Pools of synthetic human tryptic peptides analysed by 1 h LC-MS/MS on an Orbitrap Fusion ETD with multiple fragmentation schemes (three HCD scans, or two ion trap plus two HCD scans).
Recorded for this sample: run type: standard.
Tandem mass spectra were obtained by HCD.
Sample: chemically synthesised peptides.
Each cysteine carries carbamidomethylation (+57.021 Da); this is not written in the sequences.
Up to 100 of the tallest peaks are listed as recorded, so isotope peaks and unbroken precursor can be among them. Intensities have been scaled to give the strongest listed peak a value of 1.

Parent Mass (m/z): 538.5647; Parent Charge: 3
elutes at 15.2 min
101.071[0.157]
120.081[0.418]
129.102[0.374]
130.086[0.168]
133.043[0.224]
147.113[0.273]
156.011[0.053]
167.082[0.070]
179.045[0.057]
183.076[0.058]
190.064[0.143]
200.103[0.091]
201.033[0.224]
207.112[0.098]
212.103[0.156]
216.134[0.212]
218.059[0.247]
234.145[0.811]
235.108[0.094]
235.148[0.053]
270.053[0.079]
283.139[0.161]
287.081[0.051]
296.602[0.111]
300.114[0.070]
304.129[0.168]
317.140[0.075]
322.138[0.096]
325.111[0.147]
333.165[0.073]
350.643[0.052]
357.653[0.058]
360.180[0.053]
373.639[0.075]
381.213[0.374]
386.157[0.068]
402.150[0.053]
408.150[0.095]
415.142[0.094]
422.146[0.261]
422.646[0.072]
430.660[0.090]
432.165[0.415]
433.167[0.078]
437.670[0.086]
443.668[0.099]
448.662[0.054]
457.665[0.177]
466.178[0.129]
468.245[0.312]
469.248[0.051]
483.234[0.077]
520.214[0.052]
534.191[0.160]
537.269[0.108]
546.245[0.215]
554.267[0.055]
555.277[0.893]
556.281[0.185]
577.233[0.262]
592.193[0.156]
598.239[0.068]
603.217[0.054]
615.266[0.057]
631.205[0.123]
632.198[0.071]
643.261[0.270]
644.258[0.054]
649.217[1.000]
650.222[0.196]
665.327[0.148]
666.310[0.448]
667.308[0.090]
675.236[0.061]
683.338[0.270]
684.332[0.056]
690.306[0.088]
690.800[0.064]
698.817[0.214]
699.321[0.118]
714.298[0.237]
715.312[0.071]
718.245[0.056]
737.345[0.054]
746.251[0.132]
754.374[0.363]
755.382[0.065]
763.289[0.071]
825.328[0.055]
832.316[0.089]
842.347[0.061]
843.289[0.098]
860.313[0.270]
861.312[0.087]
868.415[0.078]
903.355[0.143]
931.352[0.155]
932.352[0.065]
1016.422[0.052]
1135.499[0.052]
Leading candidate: GCCRDPNAQSSFSK - secure, 99%
PTMs: only the fixed ones | Bonds covered: 11 of 13 | Order taken from the database: G1-C2, C3-R4
Interpreted peaks: 101.071 is immonium Q, 120.081 is immonium F, 129.102 is y1-18, 130.086 is y1-17, 133.043 is immonium C(cam), 147.113 is y1, 190.064 is a2, 200.103 is internal-AQ, 207.112 is internal-SF-28, 212.103 is internal-PN, 216.134 is y2-18, 218.059 is b2, 234.145 is y2, 235.108 is internal-SF, 235.148 is y2 M+1, 283.139 is internal-PNA, 304.129 is internal-SSF-18, 317.140 is internal-CR, 322.138 is internal-SSF, 325.111 is b5^2+, 333.165 is y6-18^2+, 373.639 is b6^2+, 381.213 is y3, 422.146 is b7-17^2+, 422.646 is b7-17^2+ M+1, 430.660 is b7^2+, 432.165 is internal-CRD, 433.167 is internal-CRD M+1, 457.665 is b8-17^2+, 466.178 is b8^2+, 468.245 is y4, 469.248 is y4 M+1, 483.234 is y9^2+, 534.191 is b4, 555.277 is y5, 556.281 is y5 M+1, 592.193 is internal-CCRD, 631.205 is b5-18, 649.217 is b5, 650.222 is b5 M+1, 665.327 is y6-18, 666.310 is y6-17, 667.308 is y6-17 M+1, 683.338 is y6, 690.306 is y12-17^2+, 698.817 is y12^2+, 699.321 is y12^2+ M+1, 737.345 is y7-17, 754.374 is y7, 755.382 is y7 M+1, 832.316 is a7, 843.289 is b7-17, 860.313 is b7, 861.312 is b7 M+1, 868.415 is y8, 903.355 is a8, 931.352 is b8, 932.352 is b8 M+1